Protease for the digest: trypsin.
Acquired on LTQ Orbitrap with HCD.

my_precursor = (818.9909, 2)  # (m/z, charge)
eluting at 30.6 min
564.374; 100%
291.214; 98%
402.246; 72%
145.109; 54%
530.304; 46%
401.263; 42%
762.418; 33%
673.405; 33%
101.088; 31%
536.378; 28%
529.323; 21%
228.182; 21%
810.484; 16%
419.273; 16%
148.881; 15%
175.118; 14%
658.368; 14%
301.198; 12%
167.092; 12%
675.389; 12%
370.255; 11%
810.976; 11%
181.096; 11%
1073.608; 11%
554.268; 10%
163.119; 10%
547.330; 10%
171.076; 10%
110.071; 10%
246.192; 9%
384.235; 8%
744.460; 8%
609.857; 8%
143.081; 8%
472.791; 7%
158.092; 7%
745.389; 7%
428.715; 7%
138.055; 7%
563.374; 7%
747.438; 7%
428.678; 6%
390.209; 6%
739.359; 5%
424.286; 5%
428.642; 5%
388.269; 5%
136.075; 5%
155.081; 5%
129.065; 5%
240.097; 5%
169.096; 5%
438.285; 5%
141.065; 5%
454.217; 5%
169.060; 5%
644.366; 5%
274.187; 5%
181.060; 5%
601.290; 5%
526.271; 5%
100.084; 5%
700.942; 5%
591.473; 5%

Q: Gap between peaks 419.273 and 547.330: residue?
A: The residue mass of glutamine (Q) is 128.059, which matches the gap of 128.057.

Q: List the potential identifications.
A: (+144.10)-FK(+144.10)PTLSQQQK(+144.10)
Estimated probability: 0.99

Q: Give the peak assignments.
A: 145.109 -> intact tag | 274.187 -> y1-NH3 | 291.214 -> y1 | 370.255 -> internal K(+144.10)P | 401.263 -> y2-H2O | 402.246 -> y2-NH3 | 419.273 -> y2 | 438.285 -> b5 2+ | 472.791 -> b6-H2O 2+ | 529.323 -> y3-H2O | 530.304 -> y3-NH3 | 536.378 -> a2 | 547.330 -> y3 | 564.374 -> b2 | 609.857 -> b8 2+ | 658.368 -> y4-NH3 | 673.405 -> y9 2+ | 675.389 -> y4 | 744.460 -> b4-H2O | 745.389 -> y5-NH3 | 762.418 -> y5 | 1073.608 -> y8